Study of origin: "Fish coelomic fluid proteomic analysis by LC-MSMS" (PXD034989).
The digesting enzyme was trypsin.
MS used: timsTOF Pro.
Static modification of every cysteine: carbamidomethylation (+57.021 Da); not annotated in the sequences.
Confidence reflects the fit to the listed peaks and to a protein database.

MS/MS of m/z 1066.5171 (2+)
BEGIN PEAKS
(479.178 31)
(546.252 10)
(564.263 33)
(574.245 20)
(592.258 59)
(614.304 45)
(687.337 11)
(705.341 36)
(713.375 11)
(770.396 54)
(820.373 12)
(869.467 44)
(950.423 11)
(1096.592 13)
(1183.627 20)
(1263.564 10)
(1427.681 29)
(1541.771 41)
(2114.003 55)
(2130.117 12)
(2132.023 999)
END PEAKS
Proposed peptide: TFDDIIDESQVVGVCGLHK [almost certain, 99%]
PTMs: only the fixed ones
Theoretical neutral mass: 2131.0256 Da
Mass error: -2.8 ppm
Cleavages seen: 10 of 18
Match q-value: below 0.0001
Source protein: C3/C5 convertase (GSONMT00069191001, A0A060WFW3)
Measured neutral mass: 2131.020 Da
Labelled peaks:
BEGIN PEAKS
(479.178 31) "b4"
(546.252 10) "n/a"
(564.263 33) "a5"
(574.245 20) "b5-H2O"
(592.258 59) "b5"
(614.304 45) "y5"
(687.337 11) "b6-H2O"
(705.341 36) "b6"
(713.375 11) "y6"
(770.396 54) "y7"
(820.373 12) "b7"
(869.467 44) "y8"
(950.423 11) "n/a"
(1096.592 13) "y10"
(1183.627 20) "y11"
(1263.564 10) "b11"
(1427.681 29) "y13"
(1541.771 41) "n/a"
(2114.003 55) "n/a"
(2130.117 12) "n/a"
(2132.023 999) "p"
END PEAKS